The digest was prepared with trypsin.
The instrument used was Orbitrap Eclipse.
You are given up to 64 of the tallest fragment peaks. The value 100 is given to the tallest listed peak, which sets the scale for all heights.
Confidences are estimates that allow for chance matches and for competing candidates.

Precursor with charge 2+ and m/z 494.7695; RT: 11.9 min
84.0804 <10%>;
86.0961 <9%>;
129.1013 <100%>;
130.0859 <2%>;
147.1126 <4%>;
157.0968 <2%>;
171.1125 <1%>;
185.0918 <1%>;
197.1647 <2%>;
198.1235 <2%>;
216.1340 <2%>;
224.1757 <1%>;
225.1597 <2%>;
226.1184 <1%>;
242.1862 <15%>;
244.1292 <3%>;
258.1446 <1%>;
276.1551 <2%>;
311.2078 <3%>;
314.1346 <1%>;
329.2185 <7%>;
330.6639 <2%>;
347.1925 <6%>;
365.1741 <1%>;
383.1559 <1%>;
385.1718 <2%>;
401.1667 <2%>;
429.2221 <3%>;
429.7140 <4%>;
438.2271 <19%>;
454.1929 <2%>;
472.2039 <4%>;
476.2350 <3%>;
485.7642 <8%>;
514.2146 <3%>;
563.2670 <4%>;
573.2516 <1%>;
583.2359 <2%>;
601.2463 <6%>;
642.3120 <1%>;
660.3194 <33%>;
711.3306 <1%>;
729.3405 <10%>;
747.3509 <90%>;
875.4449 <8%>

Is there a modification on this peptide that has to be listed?
Modifications to report: none.

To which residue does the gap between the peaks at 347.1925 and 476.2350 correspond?
Observed difference: 129.0425. Matching residue: glutamate (E). Residue mass: 129.0426.

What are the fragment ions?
{"y1 +K": 147.1126, "y2 +E": 276.1551, "y3 +A": 347.1925, "y4 +E": 476.2350, "y5 +S": 563.2670, "y6 +P": 660.3194, "y6++": 330.6639, "y7 +S": 747.3509, "y8 +K": 875.4449, "y8++": 438.2271, "b2 +IK": 242.1862, "b3 +S": 329.2185, "y1-H2O": 129.1013, "y1-NH3": 130.0859, "y2-H2O": 258.1446, "y6-H2O": 642.3120, "y7-H2O": 729.3405, "y7-H2O++": 365.1741, "y8-H2O++": 429.2221, "y8-NH3++": 429.7140, "b2-H2O": 224.1757, "b2-NH3": 225.1597, "b3-H2O": 311.2078, "precursor-H2O++": 485.7642, "internal SP-CO": 157.0968, "internal SP": 185.0918, "internal KS-H2O": 198.1235, "internal KS": 216.1340, "internal PSE": 314.1346, "internal PSEA": 385.1718, "internal SPSE": 401.1667, "internal PSEAE": 514.2146, "imm. K-NH3": 84.0804, "imm. L/I": 86.0961}

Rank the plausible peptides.
IKSPSEAEK
Match probability: 0.99
Runners-up: none found

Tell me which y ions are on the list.
y1, y2, y3, y4, y5, y6, y7 and y8.

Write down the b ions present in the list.
b2 and b3.

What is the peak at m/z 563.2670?
The annotation at m/z 563.2670 is y5, which stands for the last 5 residues (SEAEK), charge 1+.

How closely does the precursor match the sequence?
The computed m/z is 494.7691; the error is therefore +0.8 ppm.